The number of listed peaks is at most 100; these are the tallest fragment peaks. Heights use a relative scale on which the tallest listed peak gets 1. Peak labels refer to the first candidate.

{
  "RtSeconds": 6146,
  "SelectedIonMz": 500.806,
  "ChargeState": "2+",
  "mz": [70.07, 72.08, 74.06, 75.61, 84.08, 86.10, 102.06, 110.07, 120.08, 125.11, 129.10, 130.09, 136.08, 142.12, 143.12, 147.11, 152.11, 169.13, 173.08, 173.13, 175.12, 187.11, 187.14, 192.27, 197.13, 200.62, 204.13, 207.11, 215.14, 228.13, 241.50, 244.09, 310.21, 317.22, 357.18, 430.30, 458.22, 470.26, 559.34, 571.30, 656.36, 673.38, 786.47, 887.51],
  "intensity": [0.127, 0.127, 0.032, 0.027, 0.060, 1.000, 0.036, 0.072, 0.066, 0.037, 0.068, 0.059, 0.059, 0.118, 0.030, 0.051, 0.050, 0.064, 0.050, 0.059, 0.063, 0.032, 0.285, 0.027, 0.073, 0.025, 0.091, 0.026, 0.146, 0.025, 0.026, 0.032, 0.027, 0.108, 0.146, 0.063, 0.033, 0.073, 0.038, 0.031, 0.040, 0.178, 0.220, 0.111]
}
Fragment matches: 86.10 = L/I immonium; 187.14 = a2; 786.47 = y7; 673.38 = y6; 357.18 = internal INE; 215.14 = b2; 887.51 = y8; 317.22 = y3; 204.13 = y2; 470.26 = internal INEL; 197.13 = b2-H2O; 129.10 = y1-H2O; 430.30 = y4; 84.08 = K-NH3 immonium; 130.09 = y1-NH3; 147.11 = y1; 656.36 = y6-NH3; 559.34 = y5; 102.06 = E immonium; 458.22 = internal TINE; 74.06 = T immonium; 187.11 = y2-NH3; 244.09 = internal NE; 571.30 = b5; 310.21 = b3-H2O; 228.13 = internal IN
First choice: LTINELLGK
Match confidence: 99%
Could also be: n/a
Molecular formula: C45H81N11O14 | Explained intensity: 74% | Cleavages seen: 8 of 8 | Source protein: DUF421 domain-containing protein (BATR1942_04205, A0ABM5LVA9) | Protein positions: 111-119 | Observed mass: 999.597 Da

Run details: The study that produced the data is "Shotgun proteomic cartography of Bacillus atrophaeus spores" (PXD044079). The sample was obtained from Bacillus atrophaeus ATCC 9372. Digest: trypsin. The instrument was Q Exactive HF.